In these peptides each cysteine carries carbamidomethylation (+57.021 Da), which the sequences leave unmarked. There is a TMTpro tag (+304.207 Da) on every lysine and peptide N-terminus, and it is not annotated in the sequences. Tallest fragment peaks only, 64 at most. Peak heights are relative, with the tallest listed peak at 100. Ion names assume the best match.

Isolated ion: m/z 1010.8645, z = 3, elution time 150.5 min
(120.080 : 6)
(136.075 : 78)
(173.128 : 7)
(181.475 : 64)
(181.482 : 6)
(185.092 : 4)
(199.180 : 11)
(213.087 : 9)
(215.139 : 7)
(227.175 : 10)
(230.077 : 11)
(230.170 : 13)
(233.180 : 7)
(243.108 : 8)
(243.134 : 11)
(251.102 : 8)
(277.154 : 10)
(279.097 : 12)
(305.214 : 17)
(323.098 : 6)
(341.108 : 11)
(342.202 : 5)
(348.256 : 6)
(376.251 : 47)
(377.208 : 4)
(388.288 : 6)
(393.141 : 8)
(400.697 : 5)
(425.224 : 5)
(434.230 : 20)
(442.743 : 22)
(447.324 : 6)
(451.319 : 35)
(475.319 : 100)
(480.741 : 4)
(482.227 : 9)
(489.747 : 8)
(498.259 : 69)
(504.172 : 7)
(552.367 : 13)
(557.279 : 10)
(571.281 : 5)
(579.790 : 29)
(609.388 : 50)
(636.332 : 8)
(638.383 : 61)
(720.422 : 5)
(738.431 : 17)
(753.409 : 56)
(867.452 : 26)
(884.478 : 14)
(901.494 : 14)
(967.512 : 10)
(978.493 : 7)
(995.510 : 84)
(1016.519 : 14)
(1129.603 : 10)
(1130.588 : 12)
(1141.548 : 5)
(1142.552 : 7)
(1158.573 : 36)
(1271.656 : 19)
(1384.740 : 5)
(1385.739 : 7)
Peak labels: y1+ +K = 451.32, y2+ +T = 552.37, y3+ +G = 609.39, y4+ +E = 738.43, y5+ +Y = 901.49, y6+ +D = 1016.52, y7+ +L = 1129.60, b1+ +A = 376.25, b2+ +V = 475.32, b3+ +Y = 638.38, b4+ +D = 753.41, b5+ +N = 867.45, b6+ +Q = 995.51, b7+ +Y = 1158.57, b8+ +L = 1271.66, b9+ +L = 1384.74, y4-H2O+ = 720.42, y17-H2O++ = 1130.59, b7-NH3+ = 1141.55, a1+ = 348.26, a2+ = 447.32, a6+ = 967.51, internal-LL-CO = 199.18, internal-LE-CO = 215.14, internal-LL = 227.18, internal-DN = 230.08, internal-NQ = 243.11, internal-LE = 243.13, internal-YD-CO = 251.10, internal-YL = 277.15, internal-YD = 279.10, internal-LLD = 342.20, internal-YDN = 393.14, immonium Y = 136.08, cleaved tag = 305.21, b7-NH3+ M+1 = 1142.55, b9+ M+1 = 1385.74
Rank 1: AVYDNQYLLETSSLLDYEGTK - 0.99
Intensity explained: 70%
Bond coverage: 16 of 20
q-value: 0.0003
Order not fixed by the main ion series: E10-L14

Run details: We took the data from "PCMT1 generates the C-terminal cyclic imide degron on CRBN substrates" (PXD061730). Organisms in this study: Homo sapiens and Mus musculus. Experimental condition: run type: fraction series; material: hippocampus; tmt channels: wild type and Crbn knockout mice (4 each); fraction: 7. Proteins were cut into peptides with trypsin. MS2 spectra: HCD, acquired on Orbitrap Eclipse.